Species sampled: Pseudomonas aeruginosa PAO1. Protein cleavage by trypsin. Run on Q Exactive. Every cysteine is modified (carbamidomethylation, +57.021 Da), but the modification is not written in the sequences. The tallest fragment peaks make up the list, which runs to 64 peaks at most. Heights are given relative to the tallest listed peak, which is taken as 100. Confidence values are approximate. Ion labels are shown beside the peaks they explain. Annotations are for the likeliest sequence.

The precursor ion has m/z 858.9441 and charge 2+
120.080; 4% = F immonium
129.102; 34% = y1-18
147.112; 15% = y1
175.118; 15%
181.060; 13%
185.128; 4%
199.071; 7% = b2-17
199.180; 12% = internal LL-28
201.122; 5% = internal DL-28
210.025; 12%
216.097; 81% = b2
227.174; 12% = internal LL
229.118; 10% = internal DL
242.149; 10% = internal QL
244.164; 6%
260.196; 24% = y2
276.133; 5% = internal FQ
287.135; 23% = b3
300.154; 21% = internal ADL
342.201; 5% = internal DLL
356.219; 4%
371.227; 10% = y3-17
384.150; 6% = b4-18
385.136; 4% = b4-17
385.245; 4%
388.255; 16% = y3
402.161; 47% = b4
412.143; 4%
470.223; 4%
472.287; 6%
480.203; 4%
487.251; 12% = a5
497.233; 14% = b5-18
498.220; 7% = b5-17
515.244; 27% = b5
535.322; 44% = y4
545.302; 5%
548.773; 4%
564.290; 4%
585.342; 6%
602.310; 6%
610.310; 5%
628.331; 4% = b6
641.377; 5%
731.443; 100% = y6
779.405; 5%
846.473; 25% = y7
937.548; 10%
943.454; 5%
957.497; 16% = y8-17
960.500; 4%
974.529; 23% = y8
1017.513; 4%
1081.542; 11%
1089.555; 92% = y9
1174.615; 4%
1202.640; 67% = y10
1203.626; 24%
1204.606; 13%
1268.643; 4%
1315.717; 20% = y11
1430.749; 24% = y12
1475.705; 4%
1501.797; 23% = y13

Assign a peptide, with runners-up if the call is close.
SQADLLDQDPVFQLK
How sure: 0.99

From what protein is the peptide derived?
Probable septum site-determining protein MinC (minC, Q9HYZ7), residues 2 to 16.